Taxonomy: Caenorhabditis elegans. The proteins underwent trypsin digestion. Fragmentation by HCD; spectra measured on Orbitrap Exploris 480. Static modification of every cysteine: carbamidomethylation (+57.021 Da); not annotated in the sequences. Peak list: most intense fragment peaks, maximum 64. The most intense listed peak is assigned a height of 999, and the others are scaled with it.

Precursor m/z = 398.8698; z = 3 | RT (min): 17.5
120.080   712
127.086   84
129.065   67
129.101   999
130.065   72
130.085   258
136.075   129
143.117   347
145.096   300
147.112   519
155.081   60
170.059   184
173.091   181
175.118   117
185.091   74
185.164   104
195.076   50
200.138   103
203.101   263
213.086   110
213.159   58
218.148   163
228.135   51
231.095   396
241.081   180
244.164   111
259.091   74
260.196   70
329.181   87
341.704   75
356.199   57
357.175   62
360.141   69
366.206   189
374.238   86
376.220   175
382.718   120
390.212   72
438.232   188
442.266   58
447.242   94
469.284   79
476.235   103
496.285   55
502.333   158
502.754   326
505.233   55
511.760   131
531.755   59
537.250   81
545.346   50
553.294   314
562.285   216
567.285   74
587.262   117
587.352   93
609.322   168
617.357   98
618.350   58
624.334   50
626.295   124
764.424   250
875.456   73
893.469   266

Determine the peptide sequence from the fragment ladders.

Precursor at m/z 398.8698 and 3+, hence neutral mass 1193.588 Da.

The y ions, taken from the C-terminus, build up from water plus a proton (19.018):
y1 147.112: +128.094 = K
y2 260.196: +113.084 = L/I
y3 374.238: +114.042 = N
y4 502.333: +128.095 = K
y5 617.357: +115.024 = D
y6 764.424: +147.067 = F
y7 893.469: +129.045 = E
Delta mass, final y ion to intact peptide (MH+): 301.13 = perhaps D + W (order unknown)

What the steps support is (301.13 Da)EFDKNLK; they leave the rest open. L stands for leucine or isoleucine, which have the same mass.

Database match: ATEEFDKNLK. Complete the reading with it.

ATE accounts for the 301.13 gap (calc. 301.127).
Calculated mass 1193.593 Da; observed 1193.588 Da.

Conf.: very high, 99%
What each peak is: {"120.080": "immonium F", "129.101": "y1-H2O", "130.085": "y1-NH3", "145.096": "a2", "147.112": "y1", "155.081": "b2-H2O", "173.091": "b2", "200.138": "internal NL-CO", "203.101": "internal TE-CO", "213.086": "internal TE-H2O", "228.135": "internal NL", "231.095": "internal TE", "241.081": "internal EE-H2O", "259.091": "internal EE", "260.196": "y2", "360.141": "internal TEE", "374.238": "y3", "382.718": "y6(2+)", "438.232": "y7-H2O(2+)", "447.242": "y7(2+)", "502.333": "y4", "502.754": "y8-H2O(2+)", "511.760": "y8(2+)", "562.285": "y9(2+)", "617.357": "y5", "764.424": "y6", "875.456": "y7-H2O", "893.469": "y7"}